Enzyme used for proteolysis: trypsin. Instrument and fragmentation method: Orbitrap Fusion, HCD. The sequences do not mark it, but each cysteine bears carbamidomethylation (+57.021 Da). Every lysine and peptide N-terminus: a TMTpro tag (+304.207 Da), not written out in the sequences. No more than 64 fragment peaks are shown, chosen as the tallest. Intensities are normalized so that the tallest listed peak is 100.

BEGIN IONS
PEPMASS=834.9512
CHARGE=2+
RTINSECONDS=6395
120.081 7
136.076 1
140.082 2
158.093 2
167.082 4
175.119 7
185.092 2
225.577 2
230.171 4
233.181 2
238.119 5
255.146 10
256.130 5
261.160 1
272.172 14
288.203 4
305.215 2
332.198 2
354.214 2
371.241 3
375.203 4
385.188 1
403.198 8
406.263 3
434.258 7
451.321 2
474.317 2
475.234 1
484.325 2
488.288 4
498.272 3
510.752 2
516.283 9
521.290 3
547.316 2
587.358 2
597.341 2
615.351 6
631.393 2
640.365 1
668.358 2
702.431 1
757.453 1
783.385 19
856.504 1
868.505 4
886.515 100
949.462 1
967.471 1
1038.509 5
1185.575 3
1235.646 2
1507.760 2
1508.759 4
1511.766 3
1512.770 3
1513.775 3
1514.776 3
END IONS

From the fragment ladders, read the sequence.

Precursor m/z 834.9512 at 2+ works out to 1667.888 Da neutral mass.

Reading the y ions from the C-terminus, with water plus a proton (19.018) as the start:
y1 175.119: +156.101 = R
y2 272.172: +97.053 = P
y3 371.241: +99.069 = V
y4 484.325: +113.084 = L/I
y5 631.393: +147.068 = F
y6 702.431: +71.038 = A
y8 886.515: +184.084 = a gap that may be P + S (this step gives no order)
y? 1235.646: +349.131 = a gap that may be W + Y (this step gives no order)
Intact peptide (MH+) less the final y ion: 433.25 = E with the terminal +304.21

Start at 1.007 (a proton) and follow the b series from the N-terminus:
b1 434.258: +433.251 = E with the terminal +304.21
b2 521.290: +87.032 = S
b3 668.358: +147.068 = F
b4 783.385: +115.027 = D
b6 967.471: +184.086 = a gap that may be P + S (this step gives no order)
b7 1038.509: +71.038 = A
b8 1185.575: +147.066 = F

Together the steps give ESFD<184.086>AFLVPR, with each open stretch written as its mass. Mass does not tell L from I, so L stands for either.

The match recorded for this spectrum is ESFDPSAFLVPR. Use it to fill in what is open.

184.086: PS, 184.085 by calculation
Whole peptide: calculated 1667.884 Da, measured 1667.888.

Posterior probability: 0.99
Marked peaks:
175.12 y1
272.17 y2
371.24 y3
484.33 y4
631.39 y5
702.43 y6
886.52 y8
1235.65 y11
434.26 b1
521.29 b2
668.36 b3
783.39 b4
967.47 b6
1038.51 b7
1185.58 b8
158.09 y1-NH3
255.15 y2-NH3
354.21 y3-NH3
868.51 y8-H2O
949.46 b6-H2O
406.26 a1
640.37 a3
167.08 internal-PS-H2O
185.09 internal-PS
238.12 internal-PSA-H2O
256.13 internal-PSA
261.16 internal-FL
332.20 internal-AFL
403.20 internal-PSAF
516.28 internal-PSAFL
615.35 internal-PSAFLV
120.08 immonium F
305.22 intact tag